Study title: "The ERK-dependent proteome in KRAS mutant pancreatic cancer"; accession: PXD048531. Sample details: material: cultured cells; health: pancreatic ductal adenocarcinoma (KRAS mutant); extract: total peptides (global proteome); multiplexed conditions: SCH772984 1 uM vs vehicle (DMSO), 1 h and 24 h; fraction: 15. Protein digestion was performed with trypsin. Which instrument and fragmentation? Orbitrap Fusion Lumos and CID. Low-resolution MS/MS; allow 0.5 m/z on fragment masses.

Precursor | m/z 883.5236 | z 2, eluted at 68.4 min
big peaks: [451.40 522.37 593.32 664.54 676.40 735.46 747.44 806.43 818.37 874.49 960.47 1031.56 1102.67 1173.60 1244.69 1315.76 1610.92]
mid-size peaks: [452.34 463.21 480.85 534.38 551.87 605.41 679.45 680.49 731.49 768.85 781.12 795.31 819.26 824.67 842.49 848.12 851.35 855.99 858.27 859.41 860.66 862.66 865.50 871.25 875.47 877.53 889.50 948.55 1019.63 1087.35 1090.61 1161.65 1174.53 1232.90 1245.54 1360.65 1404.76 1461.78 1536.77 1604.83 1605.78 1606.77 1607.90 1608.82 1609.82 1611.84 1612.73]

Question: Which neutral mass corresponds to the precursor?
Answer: The expression (m/z − 1.00728) × 2 evaluates to 1765.033 Da.

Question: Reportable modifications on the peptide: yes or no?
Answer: Yes, this peptide has a TMTpro tag on the N-terminus and a TMTpro tag on K15.

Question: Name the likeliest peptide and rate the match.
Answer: (+304.21)-SAAAAAAAAAAAAAK(+304.21), probability 0.99

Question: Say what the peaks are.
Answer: 451.40 -> y1, 522.37 -> y2, 593.32 -> y3, 664.54 -> y4, 735.46 -> y5, 806.43 -> y6, 877.53 -> y7, 948.55 -> y8, 1019.63 -> y9, 1090.61 -> y10, 1161.65 -> y11, 463.21 -> b2, 534.38 -> b3, 605.41 -> b4, 676.40 -> b5, 747.44 -> b6, 818.37 -> b7, 889.50 -> b8, 960.47 -> b9, 1031.56 -> b10, 1102.67 -> b11, 1173.60 -> b12, 1244.69 -> b13, 1315.76 -> b14, 874.49 -> precursor-H2O 2+, 452.34 -> y1 iso1, 819.26 -> b7 iso1, 1174.53 -> b12 iso1, 1245.54 -> b13 iso1

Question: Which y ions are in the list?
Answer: y1, y2, y3, y4, y5, y6, y7, y8, y9, y10 and y11.